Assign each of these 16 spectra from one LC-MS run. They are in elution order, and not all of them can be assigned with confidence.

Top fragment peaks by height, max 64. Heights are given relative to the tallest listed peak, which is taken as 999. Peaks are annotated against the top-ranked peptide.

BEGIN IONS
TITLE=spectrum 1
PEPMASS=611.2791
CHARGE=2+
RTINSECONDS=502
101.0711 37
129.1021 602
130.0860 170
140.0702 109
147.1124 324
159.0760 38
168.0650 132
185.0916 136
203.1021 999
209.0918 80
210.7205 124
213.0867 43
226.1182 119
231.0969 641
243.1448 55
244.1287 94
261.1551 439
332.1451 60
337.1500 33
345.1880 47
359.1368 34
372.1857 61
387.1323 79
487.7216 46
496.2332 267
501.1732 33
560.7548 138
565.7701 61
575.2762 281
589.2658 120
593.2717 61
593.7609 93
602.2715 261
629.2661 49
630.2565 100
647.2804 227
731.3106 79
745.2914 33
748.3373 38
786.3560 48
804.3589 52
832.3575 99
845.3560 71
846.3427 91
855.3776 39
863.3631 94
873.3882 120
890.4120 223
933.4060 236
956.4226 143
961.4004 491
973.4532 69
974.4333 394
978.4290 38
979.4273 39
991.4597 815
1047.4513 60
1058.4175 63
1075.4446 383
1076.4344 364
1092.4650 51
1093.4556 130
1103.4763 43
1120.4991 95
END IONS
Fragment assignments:
y1-H2O	129.1021
y1-NH3	130.0860
y1	147.1124
a2	203.1021
b2-H2O	213.0867
b2	231.0969
y2-H2O	243.1448
y2-NH3	244.1287
y2	261.1551
b3	332.1451
int TSR	345.1880
y3-H2O	372.1857
int PC(cam)E	387.1323
y8-NH3(2+)	487.7216
y8(2+)	496.2332
int PC(cam)EN	501.1732
y9(2+)	560.7548
b5	575.2762
precursor-H2O(2+)	602.2715
y5-H2O	629.2661
y5-NH3	630.2565
y5	647.2804
y6-NH3	786.3560
a7	804.3589
b7	832.3575
y7-NH3	873.3882
y7	890.4120
a8	933.4060
b8	961.4004
y8-H2O	973.4532
y8-NH3	974.4333
y8	991.4597
a9	1047.4513
b9-NH3	1058.4175
b9	1075.4446
y9-NH3	1103.4763
y9	1120.4991
Interpretation: TETSRPC(cam)ENK (confidence 0.99)
Monoisotopic mass: 1220.5456 Da; Explained intensity: 77%; Cleavage: one end was not made by the enzyme

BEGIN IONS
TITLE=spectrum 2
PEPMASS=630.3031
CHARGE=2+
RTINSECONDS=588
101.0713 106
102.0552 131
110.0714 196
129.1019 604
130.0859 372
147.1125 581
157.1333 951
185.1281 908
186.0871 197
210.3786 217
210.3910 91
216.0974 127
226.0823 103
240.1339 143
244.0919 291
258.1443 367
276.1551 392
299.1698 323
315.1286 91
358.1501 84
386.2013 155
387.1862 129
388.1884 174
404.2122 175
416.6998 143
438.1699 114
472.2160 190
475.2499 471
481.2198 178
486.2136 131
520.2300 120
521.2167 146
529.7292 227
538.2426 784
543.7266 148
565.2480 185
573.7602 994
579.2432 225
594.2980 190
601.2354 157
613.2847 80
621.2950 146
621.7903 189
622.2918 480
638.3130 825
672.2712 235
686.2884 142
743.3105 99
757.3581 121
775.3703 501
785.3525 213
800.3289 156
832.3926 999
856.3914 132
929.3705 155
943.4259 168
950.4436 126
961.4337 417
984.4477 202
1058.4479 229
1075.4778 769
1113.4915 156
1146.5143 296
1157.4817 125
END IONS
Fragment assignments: none
Interpretation: not identified

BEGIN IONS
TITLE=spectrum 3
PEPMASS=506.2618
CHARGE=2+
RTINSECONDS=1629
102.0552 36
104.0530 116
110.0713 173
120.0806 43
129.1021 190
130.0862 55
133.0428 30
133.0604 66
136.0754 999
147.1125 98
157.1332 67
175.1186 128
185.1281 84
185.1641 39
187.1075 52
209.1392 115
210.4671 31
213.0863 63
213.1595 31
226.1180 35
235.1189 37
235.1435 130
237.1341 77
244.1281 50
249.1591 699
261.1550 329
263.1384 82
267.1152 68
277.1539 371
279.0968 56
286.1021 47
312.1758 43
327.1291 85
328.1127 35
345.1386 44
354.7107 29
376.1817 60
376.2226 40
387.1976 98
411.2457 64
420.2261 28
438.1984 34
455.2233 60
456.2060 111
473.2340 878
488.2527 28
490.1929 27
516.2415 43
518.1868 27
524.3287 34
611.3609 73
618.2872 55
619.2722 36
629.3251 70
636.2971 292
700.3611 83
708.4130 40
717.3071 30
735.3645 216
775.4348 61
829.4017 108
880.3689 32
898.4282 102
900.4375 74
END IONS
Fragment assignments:
y1-H2O	129.1021
y1-NH3	130.0862
immonium Y	136.0754
y1	147.1125
int PD	213.0863
int YV-CO	235.1435
y2-NH3	244.1281
a2	249.1591
y2	261.1550
int YV	263.1384
b2	277.1539
int PDN	327.1291
y3	376.1817
b3	376.2226
y4-H2O	455.2233
y4-NH3	456.2060
y4	473.2340
int YPDN	490.1929
y5-H2O	618.2872
y5-NH3	619.2722
y5	636.2971
y6	735.3645
y7	898.4282
Interpretation: IYVYPDNK (confidence 0.99)
Monoisotopic mass: 1010.5073 Da; Explained intensity: 68%; Cleavage: one end was not made by the enzyme

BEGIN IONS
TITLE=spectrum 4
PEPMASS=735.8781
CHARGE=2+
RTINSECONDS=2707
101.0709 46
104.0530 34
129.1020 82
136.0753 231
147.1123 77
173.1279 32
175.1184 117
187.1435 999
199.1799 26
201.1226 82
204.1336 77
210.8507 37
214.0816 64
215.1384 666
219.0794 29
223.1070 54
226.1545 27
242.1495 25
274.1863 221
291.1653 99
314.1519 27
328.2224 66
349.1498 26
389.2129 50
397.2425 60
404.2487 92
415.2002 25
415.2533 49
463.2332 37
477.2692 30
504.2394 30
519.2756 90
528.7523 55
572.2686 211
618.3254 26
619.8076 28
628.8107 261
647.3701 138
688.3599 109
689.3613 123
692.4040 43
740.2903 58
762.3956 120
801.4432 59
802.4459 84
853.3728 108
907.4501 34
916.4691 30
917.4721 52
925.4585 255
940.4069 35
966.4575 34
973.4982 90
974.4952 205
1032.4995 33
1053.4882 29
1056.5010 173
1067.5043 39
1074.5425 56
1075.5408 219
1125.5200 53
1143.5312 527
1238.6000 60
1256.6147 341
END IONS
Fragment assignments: none
Interpretation: not identified

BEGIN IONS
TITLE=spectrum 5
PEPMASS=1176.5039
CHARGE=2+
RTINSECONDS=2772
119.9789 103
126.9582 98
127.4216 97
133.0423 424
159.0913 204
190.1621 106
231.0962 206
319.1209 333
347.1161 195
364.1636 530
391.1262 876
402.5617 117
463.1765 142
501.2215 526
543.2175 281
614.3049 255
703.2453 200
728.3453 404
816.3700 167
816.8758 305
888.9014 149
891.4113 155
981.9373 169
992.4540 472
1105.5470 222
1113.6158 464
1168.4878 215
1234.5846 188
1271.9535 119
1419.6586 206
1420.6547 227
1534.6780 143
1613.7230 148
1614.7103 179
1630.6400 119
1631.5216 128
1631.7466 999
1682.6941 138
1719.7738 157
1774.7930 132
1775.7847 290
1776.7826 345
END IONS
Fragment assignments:
immonium C(cam)	133.0423
immonium W	159.0913
b2	231.0962
int C(cam)W-CO	319.1209
int C(cam)W	347.1161
y3	364.1636
b3	391.1262
y4	501.2215
y5	614.3049
b6-H2O	703.2453
y6	728.3453
y14(2+)	816.3700
y14(2+) 13C	816.8758
y7	891.4113
y8	992.4540
y9	1105.5470
y10	1234.5846
y12	1419.6586
y12 13C	1420.6547
y13	1534.6780
y14-H2O	1613.7230
y14-NH3	1614.7103
y14	1631.7466
y16	1775.7847
y16 13C	1776.7826
Interpretation: TEC(cam)WGSPN(deam)GQEITYNLHGC(cam)K (confidence 0.90) or TEC(cam)WGSPNGQ(deam)EITYNLHGC(cam)K (confidence 0.05)
Monoisotopic mass: 2350.9947 Da; Explained intensity: 75%

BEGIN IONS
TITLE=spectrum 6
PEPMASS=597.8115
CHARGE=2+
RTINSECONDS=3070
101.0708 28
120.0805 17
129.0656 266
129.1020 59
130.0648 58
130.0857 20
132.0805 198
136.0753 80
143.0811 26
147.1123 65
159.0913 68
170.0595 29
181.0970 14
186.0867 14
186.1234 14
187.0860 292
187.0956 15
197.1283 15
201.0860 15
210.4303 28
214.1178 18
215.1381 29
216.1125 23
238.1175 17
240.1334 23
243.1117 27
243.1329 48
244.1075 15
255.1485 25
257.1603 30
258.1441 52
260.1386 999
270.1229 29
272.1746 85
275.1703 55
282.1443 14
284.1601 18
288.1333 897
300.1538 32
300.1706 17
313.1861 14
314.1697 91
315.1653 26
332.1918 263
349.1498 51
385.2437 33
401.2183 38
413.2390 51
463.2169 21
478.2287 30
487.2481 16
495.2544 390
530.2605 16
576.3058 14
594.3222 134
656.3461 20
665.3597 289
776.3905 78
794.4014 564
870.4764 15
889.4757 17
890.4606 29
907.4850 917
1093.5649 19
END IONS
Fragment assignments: none
Interpretation: not identified

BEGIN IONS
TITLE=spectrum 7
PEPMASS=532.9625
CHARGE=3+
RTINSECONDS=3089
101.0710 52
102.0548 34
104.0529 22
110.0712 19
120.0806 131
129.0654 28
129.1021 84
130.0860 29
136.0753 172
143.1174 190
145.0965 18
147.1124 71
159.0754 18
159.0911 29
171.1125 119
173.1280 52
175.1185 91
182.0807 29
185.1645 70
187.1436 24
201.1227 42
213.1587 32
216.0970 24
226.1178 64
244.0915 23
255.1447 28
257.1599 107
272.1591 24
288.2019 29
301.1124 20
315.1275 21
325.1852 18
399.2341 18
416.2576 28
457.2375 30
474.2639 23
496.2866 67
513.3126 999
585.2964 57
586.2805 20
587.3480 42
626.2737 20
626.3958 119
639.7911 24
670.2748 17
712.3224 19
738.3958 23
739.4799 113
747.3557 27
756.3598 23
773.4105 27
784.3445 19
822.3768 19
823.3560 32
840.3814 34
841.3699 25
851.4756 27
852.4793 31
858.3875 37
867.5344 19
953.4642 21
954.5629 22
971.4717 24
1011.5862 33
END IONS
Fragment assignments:
immonium Q	101.0710
immonium E	102.0548
a2	143.1174
b2	171.1125
int VT-CO	173.1280
y1	175.1185
int VT	201.1227
int SQ	216.0970
int PQ	226.1178
int NE	244.0915
y4(2+)	257.1599
b3	272.1591
y2	288.2019
int NEG	301.1124
int ANE	315.1275
b4-H2O	325.1852
y3-NH3	399.2341
y3	416.2576
b5	457.2375
y4-NH3	496.2866
y4	513.3126
b6	586.2805
b7-NH3	626.2737
y5	626.3958
b8-H2O	712.3224
y6	739.4799
b9-H2O	840.3814
b9-NH3	841.3699
b9	858.3875
y7	867.5344
b10-H2O	953.4642
y8	954.5629
b10	971.4717
y9	1011.5862
Interpretation: AVTANEGSQLIPQIR (confidence 0.99)
Monoisotopic mass: 1595.8631 Da; Explained intensity: 68%; Cleavage: one end was not made by the enzyme

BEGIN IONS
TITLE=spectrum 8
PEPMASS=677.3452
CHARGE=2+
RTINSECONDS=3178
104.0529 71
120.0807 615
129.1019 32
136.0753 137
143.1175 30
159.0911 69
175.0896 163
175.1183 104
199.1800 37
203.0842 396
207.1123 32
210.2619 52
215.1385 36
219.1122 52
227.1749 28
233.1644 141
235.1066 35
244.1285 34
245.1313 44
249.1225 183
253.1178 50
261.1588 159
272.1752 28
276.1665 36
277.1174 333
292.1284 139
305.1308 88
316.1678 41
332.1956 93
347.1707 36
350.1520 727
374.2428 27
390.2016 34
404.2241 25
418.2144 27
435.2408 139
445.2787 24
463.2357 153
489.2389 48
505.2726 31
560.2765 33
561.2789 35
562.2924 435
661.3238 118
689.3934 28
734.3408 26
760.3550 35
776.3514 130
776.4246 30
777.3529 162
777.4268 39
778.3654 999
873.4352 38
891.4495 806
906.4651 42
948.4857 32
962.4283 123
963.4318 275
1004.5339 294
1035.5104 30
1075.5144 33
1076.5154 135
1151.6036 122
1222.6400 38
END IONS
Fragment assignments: none
Interpretation: unidentified

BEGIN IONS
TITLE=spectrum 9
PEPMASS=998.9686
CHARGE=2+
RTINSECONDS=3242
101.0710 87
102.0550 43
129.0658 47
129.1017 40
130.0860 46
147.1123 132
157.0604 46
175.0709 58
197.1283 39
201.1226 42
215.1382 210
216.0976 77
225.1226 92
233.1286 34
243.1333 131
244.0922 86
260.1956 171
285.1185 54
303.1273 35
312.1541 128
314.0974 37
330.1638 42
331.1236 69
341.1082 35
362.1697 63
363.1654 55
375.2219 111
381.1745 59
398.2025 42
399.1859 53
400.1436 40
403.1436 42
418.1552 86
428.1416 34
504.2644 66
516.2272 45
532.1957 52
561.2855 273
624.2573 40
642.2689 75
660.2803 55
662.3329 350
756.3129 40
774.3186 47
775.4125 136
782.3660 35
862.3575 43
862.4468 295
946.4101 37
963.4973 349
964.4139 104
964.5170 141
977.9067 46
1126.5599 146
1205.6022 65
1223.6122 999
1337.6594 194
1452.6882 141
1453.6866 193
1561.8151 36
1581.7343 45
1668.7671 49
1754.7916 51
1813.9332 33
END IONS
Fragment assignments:
immonium Q	101.0710
a1	102.0550
y1-H2O	129.1017
y1-NH3	130.0860
y1	147.1123
int SS-H2O	157.0604
int SS	175.0709
int LS	201.1226
a2	215.1382
int SQ	216.0976
b2-H2O	225.1226
b2	243.1333
int QD	244.0922
y2	260.1956
int SSQ-H2O	285.1185
int SSQ	303.1273
b3-H2O	312.1541
b3	330.1638
int SQD	331.1236
int PYT	362.1697
y3	375.2219
b4-H2O	399.1859
int TGED	403.1436
int SSQD	418.1552
y4	504.2644
y5	561.2855
b6-H2O	642.2689
b6	660.2803
y6	662.3329
b7-H2O	756.3129
b7	774.3186
y7	775.4125
y14-NH3(2+)	782.3660
y8	862.4468
y9	963.4973
y10	1126.5599
y11-H2O	1205.6022
y11	1223.6122
y12	1337.6594
y13	1452.6882
y13 13C	1453.6866
y16	1754.7916
Interpretation: Q(deam)LSSQDNPYTSLTGEDIK (confidence 0.99)
Monoisotopic mass: 1995.9273 Da; Explained intensity: 83%

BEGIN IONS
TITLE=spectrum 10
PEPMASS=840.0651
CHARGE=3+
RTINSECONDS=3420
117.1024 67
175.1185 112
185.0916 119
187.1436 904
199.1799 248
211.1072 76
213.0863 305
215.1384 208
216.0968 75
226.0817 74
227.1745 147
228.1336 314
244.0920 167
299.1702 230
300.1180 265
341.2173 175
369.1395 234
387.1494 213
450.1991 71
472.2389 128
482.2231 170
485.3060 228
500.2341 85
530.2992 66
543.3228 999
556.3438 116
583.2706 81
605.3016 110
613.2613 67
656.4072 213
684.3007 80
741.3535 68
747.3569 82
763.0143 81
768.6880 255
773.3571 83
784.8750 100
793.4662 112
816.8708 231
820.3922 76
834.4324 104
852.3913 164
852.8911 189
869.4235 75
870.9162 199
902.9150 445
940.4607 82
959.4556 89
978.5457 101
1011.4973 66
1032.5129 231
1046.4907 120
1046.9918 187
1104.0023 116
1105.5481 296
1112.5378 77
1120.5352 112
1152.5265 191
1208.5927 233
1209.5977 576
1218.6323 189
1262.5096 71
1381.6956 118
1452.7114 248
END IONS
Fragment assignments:
y1	175.1185
a2	187.1436
b2	215.1384
int PDS	300.1180
int PDSS	387.1494
int PDSSI	500.2341
b6-H2O	583.2706
y13-CH4SO(2+)	741.3535
y21(3+)	768.6880
y13(2+)	773.3571
y14-CH4SO(2+)	784.8750
y14(2+)	816.8708
y15-CH4SO(2+)	820.3922
y15(2+)	852.3913
y15(2+) 13C	852.8911
y16-CH4SO(2+)	870.9162
y16(2+)	902.9150
y8	940.4607
y17(2+)	959.4556
y9	1011.4973
y19(2+)	1046.4907
y19(2+) 13C	1046.9918
y20(2+)	1104.0023
y21-CH4SO(2+)	1120.5352
y21(2+)	1152.5265
Interpretation: TIPDSSITASSM(ox)WNANHSP(ox)SRAR (confidence 0.35) or TIPDSSITASSM(ox)WNANH(ox)SPSRAR (confidence 0.15) or TIPDSSITASSM(ox)W(ox)NANHSPSRAR (confidence 0.10) or TIPDSSITASSMW(ox)NANHSP(ox)SRAR (confidence 0.10)

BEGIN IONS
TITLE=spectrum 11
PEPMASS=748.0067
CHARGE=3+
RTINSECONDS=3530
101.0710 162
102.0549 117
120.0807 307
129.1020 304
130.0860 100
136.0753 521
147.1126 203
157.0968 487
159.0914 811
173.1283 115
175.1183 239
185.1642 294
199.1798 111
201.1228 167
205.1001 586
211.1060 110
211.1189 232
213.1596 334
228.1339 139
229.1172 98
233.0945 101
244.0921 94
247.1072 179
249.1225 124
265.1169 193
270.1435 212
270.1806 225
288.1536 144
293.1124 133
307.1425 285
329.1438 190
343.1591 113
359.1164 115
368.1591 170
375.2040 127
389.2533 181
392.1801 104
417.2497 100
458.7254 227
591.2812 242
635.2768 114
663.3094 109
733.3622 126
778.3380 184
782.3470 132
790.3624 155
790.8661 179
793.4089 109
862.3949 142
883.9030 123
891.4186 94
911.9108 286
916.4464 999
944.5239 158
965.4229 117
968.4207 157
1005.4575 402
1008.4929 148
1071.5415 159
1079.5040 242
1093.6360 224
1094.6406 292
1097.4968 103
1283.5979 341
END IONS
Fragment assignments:
immonium E	102.0549
y1-H2O	129.1020
y1-NH3	130.0860
y1	147.1126
immonium W	159.0914
a2	205.1001
b2	233.0945
y2	307.1425
int IDN	343.1591
y5	663.3094
y6	778.3380
y14(2+)	790.3624
y14(2+) 13C	790.8661
y7	891.4186
y16(2+)	911.9108
Interpretation: TMWGWGGDKTETIDNLEC(cam)K isolated at M+1 (confidence 0.90)
Monoisotopic mass: 2239.9878 Da; Explained intensity: 26%

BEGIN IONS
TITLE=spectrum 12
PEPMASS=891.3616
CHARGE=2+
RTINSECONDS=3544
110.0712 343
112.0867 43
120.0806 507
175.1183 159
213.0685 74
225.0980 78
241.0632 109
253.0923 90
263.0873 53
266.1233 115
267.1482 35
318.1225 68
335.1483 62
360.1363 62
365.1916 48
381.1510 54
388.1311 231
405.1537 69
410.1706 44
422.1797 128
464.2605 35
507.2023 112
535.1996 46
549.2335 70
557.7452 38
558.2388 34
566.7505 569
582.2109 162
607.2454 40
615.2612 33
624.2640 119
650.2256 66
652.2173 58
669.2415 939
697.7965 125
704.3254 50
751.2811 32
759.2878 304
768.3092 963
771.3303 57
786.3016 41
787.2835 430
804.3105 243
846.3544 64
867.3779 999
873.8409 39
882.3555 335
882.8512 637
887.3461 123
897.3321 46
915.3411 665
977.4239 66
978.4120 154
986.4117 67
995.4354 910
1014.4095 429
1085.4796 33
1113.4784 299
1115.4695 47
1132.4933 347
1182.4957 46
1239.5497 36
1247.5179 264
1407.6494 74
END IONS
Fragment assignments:
immonium H	110.0712
immonium R-NH3	112.0867
immonium F	120.0806
y1	175.1183
a2	213.0685
int DH-CO	225.0980
b2	241.0632
int DH	253.0923
int HQ	266.1233
y2-NH3	318.1225
y2	335.1483
a3	360.1363
int HQV	365.1916
int DHQ	381.1510
b3	388.1311
y3-NH3	405.1537
int FFD	410.1706
y3	422.1797
int HQVV	464.2605
a4	507.2023
b4	535.1996
y9-H2O(2+)	557.7452
y9-NH3(2+)	558.2388
y9(2+)	566.7505
y4	582.2109
y10-H2O(2+)	615.2612
y10(2+)	624.2640
b5	650.2256
y5-NH3	652.2173
y5	669.2415
y11(2+)	697.7965
y6-NH3	751.2811
a6	759.2878
y6	768.3092
y12(2+)	771.3303
b6	787.2835
b13(2+)	804.3105
y7	867.3779
precursor-H2O(2+)	882.3555
precursor-NH3(2+)	882.8512
a7	887.3461
b7-H2O	897.3321
b7	915.3411
y8-H2O	977.4239
y8-NH3	978.4120
a8	986.4117
y8	995.4354
b8	1014.4095
a9	1085.4796
b9	1113.4784
y9-NH3	1115.4695
y9	1132.4933
b10-H2O	1182.4957
y10	1247.5179
Interpretation: C(pyrocam)PFFDHQVVSC(cam)SC(cam)R (confidence 0.75)

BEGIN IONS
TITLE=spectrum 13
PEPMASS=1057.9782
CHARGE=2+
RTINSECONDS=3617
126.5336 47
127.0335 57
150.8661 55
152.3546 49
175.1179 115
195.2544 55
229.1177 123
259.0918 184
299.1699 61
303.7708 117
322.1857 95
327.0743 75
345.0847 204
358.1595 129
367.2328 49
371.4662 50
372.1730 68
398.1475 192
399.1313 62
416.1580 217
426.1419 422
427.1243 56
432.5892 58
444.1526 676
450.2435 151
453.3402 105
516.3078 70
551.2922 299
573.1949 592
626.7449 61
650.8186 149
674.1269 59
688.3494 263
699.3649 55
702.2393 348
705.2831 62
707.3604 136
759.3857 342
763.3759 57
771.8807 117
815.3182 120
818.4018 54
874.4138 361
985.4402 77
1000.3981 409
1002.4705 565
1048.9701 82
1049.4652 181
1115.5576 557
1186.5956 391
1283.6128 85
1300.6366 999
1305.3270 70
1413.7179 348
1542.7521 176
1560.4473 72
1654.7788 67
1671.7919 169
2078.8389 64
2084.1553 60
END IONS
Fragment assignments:
y1	175.1179
int VE	229.1177
int EE	259.0918
int INA	299.1699
y2	322.1857
b3-H2O	327.0743
b3	345.0847
int VEE	358.1595
int EEI	372.1730
a4	416.1580
b4-H2O	426.1419
b4-NH3	427.1243
b4	444.1526
y3	450.2435
y4	551.2922
b5	573.1949
y11(2+)	650.8186
y5	688.3494
b6	702.2393
y12(2+)	707.3604
y6	759.3857
y13-NH3(2+)	763.3759
y13(2+)	771.8807
b7	815.3182
y7	874.4138
y8-NH3	985.4402
b9	1000.3981
y8	1002.4705
precursor-H2O(2+)	1048.9701
precursor-NH3(2+)	1049.4652
y9	1115.5576
y10	1186.5956
y11-NH3	1283.6128
y11	1300.6366
y12	1413.7179
y13	1542.7521
y14-NH3	1654.7788
y14	1671.7919
Interpretation: C(cam)N(-nh3)SVEEINALQDAHTQFR (confidence 0.75)

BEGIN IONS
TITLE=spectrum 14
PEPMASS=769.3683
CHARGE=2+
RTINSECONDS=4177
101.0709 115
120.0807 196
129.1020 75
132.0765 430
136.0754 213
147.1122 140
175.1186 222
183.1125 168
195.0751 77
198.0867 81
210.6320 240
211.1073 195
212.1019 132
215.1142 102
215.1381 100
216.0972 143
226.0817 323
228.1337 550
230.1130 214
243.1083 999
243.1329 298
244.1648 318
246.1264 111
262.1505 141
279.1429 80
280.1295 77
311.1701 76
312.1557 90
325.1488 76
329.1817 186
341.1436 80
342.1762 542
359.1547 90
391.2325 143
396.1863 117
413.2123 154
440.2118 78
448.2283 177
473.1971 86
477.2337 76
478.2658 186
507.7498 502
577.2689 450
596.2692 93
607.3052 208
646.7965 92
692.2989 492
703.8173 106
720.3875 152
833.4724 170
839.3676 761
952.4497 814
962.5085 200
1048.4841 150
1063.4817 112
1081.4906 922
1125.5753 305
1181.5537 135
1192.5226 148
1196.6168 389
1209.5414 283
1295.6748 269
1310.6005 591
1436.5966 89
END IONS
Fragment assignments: none
Interpretation: none found

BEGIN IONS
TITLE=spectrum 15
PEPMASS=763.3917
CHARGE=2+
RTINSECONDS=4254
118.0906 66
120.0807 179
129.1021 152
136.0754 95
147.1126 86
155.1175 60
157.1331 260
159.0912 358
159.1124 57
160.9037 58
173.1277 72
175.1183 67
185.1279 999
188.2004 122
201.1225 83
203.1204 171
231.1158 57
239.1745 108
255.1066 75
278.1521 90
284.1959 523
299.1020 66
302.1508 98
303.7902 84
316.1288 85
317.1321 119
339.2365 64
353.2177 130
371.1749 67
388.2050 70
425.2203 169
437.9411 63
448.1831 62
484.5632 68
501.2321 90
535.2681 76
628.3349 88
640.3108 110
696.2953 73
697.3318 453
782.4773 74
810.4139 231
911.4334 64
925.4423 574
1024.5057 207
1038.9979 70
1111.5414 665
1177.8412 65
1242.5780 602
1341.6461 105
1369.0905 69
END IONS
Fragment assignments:
immonium F	120.0807
y1-H2O	129.1021
y1	147.1126
a2	157.1331
b2	185.1279
int VM-CO	203.1204
int VM	231.1158
y2	278.1521
b3	284.1959
int AVM	302.1508
y3	425.2203
y4-H2O	535.2681
y5	640.3108
y6	697.3318
y7	810.4139
y8	925.4423
y9	1024.5057
y10	1111.5414
y11	1242.5780
y12	1341.6461
Interpretation: LAVMSVDLGSQFMK (confidence 0.99)
Monoisotopic mass: 1524.7680 Da; Explained intensity: 68%; Cleavage: one end was not made by the enzyme

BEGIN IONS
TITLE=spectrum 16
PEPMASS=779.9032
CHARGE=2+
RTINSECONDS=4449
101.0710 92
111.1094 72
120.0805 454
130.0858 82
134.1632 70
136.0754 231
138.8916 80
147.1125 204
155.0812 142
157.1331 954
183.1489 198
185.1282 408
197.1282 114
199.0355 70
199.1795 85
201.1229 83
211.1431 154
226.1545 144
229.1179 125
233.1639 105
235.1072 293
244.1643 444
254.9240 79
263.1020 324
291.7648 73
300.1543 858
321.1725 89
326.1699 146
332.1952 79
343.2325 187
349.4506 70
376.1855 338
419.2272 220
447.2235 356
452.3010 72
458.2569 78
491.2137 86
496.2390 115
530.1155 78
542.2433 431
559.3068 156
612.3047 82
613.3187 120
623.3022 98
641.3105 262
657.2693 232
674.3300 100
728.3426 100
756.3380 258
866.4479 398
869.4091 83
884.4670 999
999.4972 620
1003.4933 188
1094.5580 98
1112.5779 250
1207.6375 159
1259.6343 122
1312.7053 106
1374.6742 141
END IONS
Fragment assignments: none
Interpretation: none found

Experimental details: The biological source of the sample is Actinia fragacea. Sample details: material: nematocysts; extract: SDT buffer protein extract, trypsin digest. Cleaved with trypsin. MS instrument: Q Exactive HF.